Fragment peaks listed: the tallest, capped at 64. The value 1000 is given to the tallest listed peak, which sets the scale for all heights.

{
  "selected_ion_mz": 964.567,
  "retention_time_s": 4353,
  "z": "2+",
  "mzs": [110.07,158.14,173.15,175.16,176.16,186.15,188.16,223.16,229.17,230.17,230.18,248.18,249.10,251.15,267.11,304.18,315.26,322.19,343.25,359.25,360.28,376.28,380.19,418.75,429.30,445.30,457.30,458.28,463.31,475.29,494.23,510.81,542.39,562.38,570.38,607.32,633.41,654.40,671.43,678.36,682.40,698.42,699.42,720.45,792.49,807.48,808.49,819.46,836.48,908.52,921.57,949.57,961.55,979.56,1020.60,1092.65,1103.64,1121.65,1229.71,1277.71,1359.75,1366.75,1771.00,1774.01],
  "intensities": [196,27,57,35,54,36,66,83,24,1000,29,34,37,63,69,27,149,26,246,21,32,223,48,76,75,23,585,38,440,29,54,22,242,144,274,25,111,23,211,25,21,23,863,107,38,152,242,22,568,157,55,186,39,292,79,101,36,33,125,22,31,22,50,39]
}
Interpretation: (+229.16)-LNLEHIATSSAVSK(+229.16) (confidence 99%)
Modified residues: a TMT 6/10/11-plex tag on the N-terminus and a TMT 6/10/11-plex tag on K14 | Elemental formula: C79[13C]8H148N20[15N]2O26 | Intensity explained: 90% | Organism: Homo sapiens | Order not fixed by the main ion series: none
Ion assignments:
| m/z | ion |
|---|---|
| 376.28 | y1 |
| 463.31 | y2 |
| 562.38 | y3 |
| 633.41 | y4 |
| 720.45 | y5 |
| 807.48 | y6 |
| 908.52 | y7 |
| 979.56 | y8 |
| 1092.65 | y9 |
| 1229.71 | y10 |
| 343.25 | b1 |
| 457.30 | b2 |
| 570.38 | b3 |
| 699.42 | b4 |
| 836.48 | b5 |
| 949.57 | b6 |
| 1020.60 | b7 |
| 510.81 | b7++ |
| 1121.65 | b8 |
| 1366.75 | b11 |
| 359.25 | y1-NH3 |
| 445.30 | y2-H2O |
| 961.55 | y8-H2O |
| 682.40 | b4-NH3 |
| 819.46 | b5-NH3 |
| 1103.64 | b8-H2O |
| 1277.71 | b10-H2O |
| 315.26 | a1 |
| 429.30 | a2 |
| 542.39 | a3 |
| 671.43 | a4 |
| 808.49 | a5 |
| 921.57 | a6 |
| 223.16 | HI-CO internal |
| 249.10 | EH-H2O internal |
| 251.15 | HI internal |
| 267.11 | EH internal |
| 322.19 | HIA internal |
| 380.19 | LEH internal |
| 494.23 | NLEH internal |
| 110.07 | immonium H |
| 230.17 | whole tag |

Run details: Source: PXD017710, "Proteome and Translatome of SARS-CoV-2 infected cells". Species sampled: Homo sapiens. Protein cleavage by trypsin. Instrument: Q Exactive HF; fragmentation: HCD.